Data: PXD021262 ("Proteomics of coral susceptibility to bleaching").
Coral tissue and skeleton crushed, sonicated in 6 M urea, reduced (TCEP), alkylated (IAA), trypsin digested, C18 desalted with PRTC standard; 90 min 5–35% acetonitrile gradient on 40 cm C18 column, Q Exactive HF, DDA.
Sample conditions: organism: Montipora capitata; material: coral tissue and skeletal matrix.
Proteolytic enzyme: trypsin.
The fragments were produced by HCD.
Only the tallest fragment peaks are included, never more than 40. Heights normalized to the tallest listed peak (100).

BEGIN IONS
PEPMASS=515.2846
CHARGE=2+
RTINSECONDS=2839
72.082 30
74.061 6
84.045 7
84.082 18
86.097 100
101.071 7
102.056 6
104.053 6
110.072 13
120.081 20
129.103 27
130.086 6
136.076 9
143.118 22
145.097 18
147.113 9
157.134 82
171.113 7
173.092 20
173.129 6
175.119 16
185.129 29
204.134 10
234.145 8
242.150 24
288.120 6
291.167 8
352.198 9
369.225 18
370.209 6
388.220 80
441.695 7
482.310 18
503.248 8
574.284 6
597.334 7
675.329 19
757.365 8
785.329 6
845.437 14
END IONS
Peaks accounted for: 86.10: L/I immonium; 157.13: a2; 388.22: y4; 185.13: b2; 129.10: y1-H2O; 242.15: b3; 143.12: int(IG-CO); 173.09: int(TA); 675.33: y7; 145.10: int(TA-CO); 84.08: K-NH3 immonium; 845.44: y9; 204.13: y2; 147.11: y1; 503.25: y5; 291.17: y3; 171.11: int(IG); 130.09: y1-NH3; 574.28: y6; 288.12: int(TAD); 74.06: T immonium; 370.21: y4-H2O
Match: AIGITADPSGK (confidence 99%)
Elemental formula: C44H76N12O16 | Precursor mass error: +4.3 ppm | Share of listed intensity explained: 72% | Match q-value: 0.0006